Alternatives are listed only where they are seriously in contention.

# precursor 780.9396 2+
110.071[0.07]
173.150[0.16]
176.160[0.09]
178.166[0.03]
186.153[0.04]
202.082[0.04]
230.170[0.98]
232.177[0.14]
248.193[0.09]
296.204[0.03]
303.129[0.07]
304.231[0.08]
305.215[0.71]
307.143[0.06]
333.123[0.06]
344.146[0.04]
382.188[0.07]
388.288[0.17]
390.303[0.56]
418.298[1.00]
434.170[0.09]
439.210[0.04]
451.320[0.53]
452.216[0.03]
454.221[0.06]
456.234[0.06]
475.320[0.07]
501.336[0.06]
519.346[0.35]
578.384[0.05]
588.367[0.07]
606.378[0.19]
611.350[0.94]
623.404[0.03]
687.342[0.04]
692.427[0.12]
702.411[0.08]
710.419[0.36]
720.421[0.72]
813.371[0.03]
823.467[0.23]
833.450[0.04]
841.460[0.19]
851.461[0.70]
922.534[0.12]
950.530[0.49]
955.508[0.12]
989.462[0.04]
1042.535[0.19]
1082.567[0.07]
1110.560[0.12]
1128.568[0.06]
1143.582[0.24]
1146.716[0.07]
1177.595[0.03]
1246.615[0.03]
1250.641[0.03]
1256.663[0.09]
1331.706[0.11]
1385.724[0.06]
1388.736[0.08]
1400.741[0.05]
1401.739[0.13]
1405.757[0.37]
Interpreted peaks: int. SN (202.082), int. TSN (303.129), cleaved tag (305.215), int. SNM (333.123), a1 (390.303), b1 (418.298), int. TSNM (434.170), y1 (451.320), b2-H2O (501.336), b2 (519.346), a3 (578.384), b3-H2O (588.367), b3 (606.378), y2 (611.350), a4 (692.427), b4-H2O (702.411), y3 (710.419), b4 (720.421), a5 (823.467), b5-H2O (833.450), y4 (841.460), b5 (851.461), a6 (922.534), b6 (950.530), y5 (955.508), y6 (1042.535), a7 (1082.567), b7 (1110.560), y7 (1143.582)
Candidates: {"[TMTpro]-LTSNMVC[Carbamidomethyl]K[TMTpro]": "99%"}
Modifications: a TMTpro tag on the N-terminus, carbamidomethylation on C7 and a TMTpro tag on K8
Precursor error: -0.9 ppm
Cleavages seen: 7 of 7
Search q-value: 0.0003
Precursor neutral mass: 1559.865 Da
Residues the ladder does not order: none

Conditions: The sample was obtained from Homo sapiens. Sample details: strain: HepaRG. The proteins underwent trypsin digestion.